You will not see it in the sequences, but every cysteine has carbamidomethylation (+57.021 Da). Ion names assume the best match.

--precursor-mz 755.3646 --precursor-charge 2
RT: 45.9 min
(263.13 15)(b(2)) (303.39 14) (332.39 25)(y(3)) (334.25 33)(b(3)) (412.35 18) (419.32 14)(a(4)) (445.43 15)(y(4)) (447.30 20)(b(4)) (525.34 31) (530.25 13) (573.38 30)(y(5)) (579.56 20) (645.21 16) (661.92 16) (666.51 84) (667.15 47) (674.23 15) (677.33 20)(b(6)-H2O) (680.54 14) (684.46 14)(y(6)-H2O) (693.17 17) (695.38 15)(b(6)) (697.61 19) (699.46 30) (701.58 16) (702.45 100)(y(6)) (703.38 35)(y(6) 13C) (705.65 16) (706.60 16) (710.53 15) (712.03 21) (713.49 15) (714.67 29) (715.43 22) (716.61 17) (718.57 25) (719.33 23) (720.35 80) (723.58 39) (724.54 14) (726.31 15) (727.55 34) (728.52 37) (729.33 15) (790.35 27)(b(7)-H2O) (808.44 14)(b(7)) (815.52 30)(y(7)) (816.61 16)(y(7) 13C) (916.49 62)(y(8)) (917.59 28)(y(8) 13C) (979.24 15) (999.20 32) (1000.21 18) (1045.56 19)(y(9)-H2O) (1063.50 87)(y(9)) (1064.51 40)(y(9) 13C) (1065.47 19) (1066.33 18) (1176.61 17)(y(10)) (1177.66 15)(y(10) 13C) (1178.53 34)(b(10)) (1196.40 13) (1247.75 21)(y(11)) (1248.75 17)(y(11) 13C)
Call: DM[Oxidation]ALM[Oxidation]TIEQINAK, probability 99%
Modifications: oxidation on M2 and oxidation on M5; Formula: C62H108N16O23S2; Calculated monoisotopic mass: 1508.7215 Da; Precursor error: -4.5 ppm; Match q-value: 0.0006; Source protein: Urea ABC transporter, periplasmic protein (urtA, Q88DI4); Protein positions: 52-64; Species: Pseudomonas putida; Stretches of unproven order: D1-M2, N11-K13

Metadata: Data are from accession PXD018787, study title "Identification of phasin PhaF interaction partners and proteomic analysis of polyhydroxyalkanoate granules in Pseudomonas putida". Sample source (organism): Pseudomonas putida KT2440. Recorded for this sample: strain: KT2440; material: PHA granules; medium: M63 nitrogen-limited minimal medium with 15 mM sodium octanoate; time: 24 hours; extract: sucrose gradient granule isolation. The digest was prepared with trypsin. Precursors were fragmented using CID; instrument: LTQ Orbitrap Velos. Fragment tolerance: 0.5 m/z.